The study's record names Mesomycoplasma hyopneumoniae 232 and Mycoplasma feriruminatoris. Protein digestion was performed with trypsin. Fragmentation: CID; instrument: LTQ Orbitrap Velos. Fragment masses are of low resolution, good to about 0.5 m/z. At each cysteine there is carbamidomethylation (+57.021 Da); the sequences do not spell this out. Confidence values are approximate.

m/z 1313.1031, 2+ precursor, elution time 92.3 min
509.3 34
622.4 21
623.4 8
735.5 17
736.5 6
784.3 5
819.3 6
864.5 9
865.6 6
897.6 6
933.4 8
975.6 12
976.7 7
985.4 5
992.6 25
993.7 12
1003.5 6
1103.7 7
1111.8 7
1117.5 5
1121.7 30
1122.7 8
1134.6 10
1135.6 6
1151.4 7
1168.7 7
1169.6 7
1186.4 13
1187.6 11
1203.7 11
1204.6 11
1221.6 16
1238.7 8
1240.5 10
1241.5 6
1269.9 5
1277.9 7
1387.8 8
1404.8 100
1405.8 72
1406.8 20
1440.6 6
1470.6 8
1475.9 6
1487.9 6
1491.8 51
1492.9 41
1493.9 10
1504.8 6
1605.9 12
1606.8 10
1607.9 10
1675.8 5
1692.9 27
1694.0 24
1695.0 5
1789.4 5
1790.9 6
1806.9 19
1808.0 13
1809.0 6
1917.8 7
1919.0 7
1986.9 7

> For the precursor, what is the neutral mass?
In daltons, 2624.192, from (m/z − 1.00728) × 2.

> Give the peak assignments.
y4 (509.3) | y5 (622.4) | y5 isotope (623.4) | y6 (735.5) | y6 isotope (736.5) | b9 (819.3) | y7 (864.5) | y7 isotope (865.6) | b10 (933.4) | y8-NH3 (975.6) | y8-NH3 isotope (976.7) | y8 (992.6) | y8 isotope (993.7) | b11-NH3 (1003.5) | y9-H2O (1103.7) | b12-NH3 (1117.5) | y9 (1121.7) | y9 isotope (1122.7) | b12 (1134.6) | b12 isotope (1135.6) | y22-H2O²⁺ or b13-H2O (1203.7) | b13 (1221.6) | y11-NH3 (1387.8) | y11 (1404.8) | y11 isotope (1405.8) | y12 (1491.8) | y12 isotope (1492.9) | b15 (1504.8) | y13 (1605.9) | y13 isotope (1606.8) | y14-NH3 (1675.8) | y14 (1692.9) | y14 isotope (1694.0) | y15 (1806.9) | y15 isotope (1808.0) | b19-NH3 (1986.9)

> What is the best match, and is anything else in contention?
NSSNSGGSQNSNSPWEQEIISQFK
Conf.: highly likely

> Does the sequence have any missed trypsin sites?
There are none.

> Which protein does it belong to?
Uncharacterized protein (mhp493, Q600G2, Mesomycoplasma hyopneumoniae), residues 767 to 790.